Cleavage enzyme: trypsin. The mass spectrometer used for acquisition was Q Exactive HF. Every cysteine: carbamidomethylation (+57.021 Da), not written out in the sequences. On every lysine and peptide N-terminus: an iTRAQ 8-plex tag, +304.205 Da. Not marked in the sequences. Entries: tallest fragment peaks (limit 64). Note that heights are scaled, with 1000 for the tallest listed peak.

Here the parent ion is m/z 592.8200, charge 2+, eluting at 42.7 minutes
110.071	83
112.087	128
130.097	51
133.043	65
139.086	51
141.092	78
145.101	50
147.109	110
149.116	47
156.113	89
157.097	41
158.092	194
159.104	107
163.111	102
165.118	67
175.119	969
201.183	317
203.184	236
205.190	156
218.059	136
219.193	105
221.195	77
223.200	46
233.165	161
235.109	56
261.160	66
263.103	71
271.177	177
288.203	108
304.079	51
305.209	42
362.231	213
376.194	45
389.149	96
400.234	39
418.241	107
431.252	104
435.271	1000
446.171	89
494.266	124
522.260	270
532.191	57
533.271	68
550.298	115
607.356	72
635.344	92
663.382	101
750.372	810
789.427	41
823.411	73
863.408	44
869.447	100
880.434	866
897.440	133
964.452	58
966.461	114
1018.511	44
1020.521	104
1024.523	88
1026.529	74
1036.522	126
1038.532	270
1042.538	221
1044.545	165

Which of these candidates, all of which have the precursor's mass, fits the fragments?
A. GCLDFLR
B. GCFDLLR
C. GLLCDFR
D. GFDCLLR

The answer is GCLDFLR, option A. Match counts for b and y ions: 11 for A, 7 for B, 3 for C and 5 for D.

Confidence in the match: near certain, 99%
Explained peaks: 112.087 [imm R-NH3], 133.043 [imm C(cam)], 158.092 [y1-NH3], 175.119 [y1], 233.165 [int(FL-CO)], 235.109 [int(DF-CO)], 261.160 [int(FL)], 263.103 [int(DF)], 271.177 [y2-NH3], 288.203 [y2], 305.209 [tag ion], 362.231 [b1], 389.149 [int(CLD)], 418.241 [y3-NH3], 435.271 [y3], 494.266 [a2], 522.260 [b2], 533.271 [y4-NH3], 550.298 [y4], 607.356 [a3], 635.344 [b3], 663.382 [y5], 750.372 [b4], 823.411 [y6], 869.447 [a5], 897.440 [b5]